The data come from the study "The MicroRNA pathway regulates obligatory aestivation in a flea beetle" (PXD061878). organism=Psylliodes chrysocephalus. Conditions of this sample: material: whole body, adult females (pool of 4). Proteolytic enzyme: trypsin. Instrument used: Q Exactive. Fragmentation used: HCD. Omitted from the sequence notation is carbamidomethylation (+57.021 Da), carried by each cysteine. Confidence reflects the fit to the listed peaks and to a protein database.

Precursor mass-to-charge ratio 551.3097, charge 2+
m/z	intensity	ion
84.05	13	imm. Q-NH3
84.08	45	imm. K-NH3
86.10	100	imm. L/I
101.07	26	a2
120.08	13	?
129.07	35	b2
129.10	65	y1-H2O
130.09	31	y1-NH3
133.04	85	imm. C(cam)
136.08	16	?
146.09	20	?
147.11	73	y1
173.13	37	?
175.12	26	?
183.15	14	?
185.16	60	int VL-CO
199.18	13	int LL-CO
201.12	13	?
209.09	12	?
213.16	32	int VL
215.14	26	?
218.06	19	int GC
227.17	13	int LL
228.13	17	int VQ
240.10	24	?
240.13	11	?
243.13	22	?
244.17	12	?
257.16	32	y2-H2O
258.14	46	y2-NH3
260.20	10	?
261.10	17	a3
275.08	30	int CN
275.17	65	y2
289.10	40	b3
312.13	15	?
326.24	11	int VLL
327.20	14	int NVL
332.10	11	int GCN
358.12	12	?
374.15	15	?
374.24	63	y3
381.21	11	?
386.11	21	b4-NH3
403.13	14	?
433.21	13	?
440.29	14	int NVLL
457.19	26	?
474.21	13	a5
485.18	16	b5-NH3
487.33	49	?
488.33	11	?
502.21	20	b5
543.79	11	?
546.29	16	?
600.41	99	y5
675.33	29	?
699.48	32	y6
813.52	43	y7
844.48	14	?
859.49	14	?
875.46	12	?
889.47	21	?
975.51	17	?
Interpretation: AGCNVLLVQK (confidence 99%)
Modified residues: only the fixed ones
Chemical formula: C47H84N14O14S
Theoretical neutral mass: 1100.6012 Da
Explained intensity: 69%
Precursor neutral mass: 1100.605 Da
Order not fixed by the main ion series: A1-G2